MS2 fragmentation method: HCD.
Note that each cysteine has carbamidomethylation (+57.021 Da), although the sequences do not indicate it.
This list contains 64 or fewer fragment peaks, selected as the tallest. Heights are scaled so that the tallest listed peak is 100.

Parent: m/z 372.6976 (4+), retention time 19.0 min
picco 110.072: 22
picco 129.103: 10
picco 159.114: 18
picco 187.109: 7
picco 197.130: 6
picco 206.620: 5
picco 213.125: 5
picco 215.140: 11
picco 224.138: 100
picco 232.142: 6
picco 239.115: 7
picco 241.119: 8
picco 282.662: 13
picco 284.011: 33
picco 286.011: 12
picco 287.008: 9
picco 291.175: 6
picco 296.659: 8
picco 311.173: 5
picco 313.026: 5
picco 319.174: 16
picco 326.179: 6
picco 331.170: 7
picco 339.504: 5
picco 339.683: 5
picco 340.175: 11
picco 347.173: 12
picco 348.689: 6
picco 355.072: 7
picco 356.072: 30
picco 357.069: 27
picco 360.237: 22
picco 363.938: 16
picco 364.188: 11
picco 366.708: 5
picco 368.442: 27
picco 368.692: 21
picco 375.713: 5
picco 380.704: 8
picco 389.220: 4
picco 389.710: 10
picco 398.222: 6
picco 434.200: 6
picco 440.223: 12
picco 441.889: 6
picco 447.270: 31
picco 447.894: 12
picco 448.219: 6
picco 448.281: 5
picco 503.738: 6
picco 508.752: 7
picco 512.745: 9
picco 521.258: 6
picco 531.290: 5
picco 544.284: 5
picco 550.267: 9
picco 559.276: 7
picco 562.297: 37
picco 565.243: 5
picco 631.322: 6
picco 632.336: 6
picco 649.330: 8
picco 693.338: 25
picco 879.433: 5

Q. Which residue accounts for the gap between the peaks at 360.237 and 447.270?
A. The gap comes to 87.033. The residue that fits is serine (S), residue mass 87.032.

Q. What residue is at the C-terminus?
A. Lysine (K).

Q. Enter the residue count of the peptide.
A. Residue count: 13.

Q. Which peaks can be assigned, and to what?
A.
m/z 360.24: y3 +GRK
m/z 447.27: y4 +S
m/z 224.14: y4^2
m/z 562.30: y5 +D
m/z 693.34: y6 +M
m/z 347.17: y6^2
m/z 879.43: y8 +SV
m/z 440.22: y8^2
m/z 508.75: y9^2 +H
m/z 339.50: y9^3
m/z 559.28: y10^2 +T
m/z 348.69: b6^2
m/z 398.22: b7^2 +V
m/z 521.26: b9^2 +MD
m/z 447.89: b12^3 +SGR
m/z 129.10: y1-18
m/z 544.28: y5-18
m/z 550.27: y10-18^2
m/z 241.12: b2-17
m/z 296.66: b5-17^2
m/z 339.68: b6-18^2
m/z 340.18: b6-17^2
m/z 389.22: b7-18^2
m/z 389.71: b7-17^2
m/z 512.75: b9-17^2
m/z 368.44: precursor-17^4
m/z 159.11: internal-SV-28
m/z 187.11: internal-SV
m/z 197.13: internal-IT-18
m/z 215.14: internal-IT
m/z 239.12: internal-TH
m/z 110.07: immonium H
m/z 368.69: precursor-17^4 M+1

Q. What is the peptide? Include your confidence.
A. KEITHSVMDSGRK
ID confidence: 99%

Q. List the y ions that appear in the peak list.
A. y3, y4, y5, y6, y8, y9 and y10.

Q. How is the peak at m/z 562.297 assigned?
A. Ion: y5. m/z: 562.297. Corresponds to the last 5 residues (DSGRK), charge 1+.

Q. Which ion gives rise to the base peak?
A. Assignment for m/z 224.138: y4^2, i.e. the last 4 residues (SGRK), charge 2+.